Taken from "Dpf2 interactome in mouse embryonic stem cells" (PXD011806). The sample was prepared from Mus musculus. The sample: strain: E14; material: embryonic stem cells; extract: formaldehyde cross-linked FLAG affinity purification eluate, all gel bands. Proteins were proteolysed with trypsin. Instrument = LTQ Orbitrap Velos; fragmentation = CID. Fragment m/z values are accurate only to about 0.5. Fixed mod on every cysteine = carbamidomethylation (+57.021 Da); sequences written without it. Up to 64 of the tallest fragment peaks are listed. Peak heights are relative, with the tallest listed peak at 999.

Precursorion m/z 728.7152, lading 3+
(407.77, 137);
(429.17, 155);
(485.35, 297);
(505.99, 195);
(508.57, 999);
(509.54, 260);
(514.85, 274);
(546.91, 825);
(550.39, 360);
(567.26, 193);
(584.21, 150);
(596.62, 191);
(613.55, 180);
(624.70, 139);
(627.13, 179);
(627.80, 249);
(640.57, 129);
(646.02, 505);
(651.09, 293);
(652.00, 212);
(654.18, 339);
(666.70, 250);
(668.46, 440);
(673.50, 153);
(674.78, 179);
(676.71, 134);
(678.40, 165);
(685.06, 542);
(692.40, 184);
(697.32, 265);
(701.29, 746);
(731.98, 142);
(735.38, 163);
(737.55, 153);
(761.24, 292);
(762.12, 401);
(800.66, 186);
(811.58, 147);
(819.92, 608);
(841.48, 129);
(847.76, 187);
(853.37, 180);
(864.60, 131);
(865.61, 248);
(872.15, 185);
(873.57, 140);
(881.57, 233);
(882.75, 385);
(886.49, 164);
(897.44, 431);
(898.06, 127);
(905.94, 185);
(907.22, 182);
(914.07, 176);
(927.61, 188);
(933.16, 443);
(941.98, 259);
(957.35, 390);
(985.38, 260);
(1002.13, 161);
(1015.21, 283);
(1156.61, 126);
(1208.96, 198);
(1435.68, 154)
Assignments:
y5	584.21
y6 +I	697.32
y8 +PS	881.57
y9++ +F	514.85
y14++	762.12
y14+++	508.57
y15++ +D	819.92
y17++ +GD	905.94
y18+++ +A	627.80
y19+++ +F	676.71
b12	1156.61
b14++ +FP	701.29
b16++ +SI	800.66
b19++ +VGR	957.35
y5-NH3	567.26
b15-H2O++	735.38
b17-H2O++	841.48
y4 or b10-NH3++	485.35
y15+++ or b6	546.91
Peptide: [Formyl]-AGFAGDDAPRAVFPSIVGRPR
Assignment confidence: fair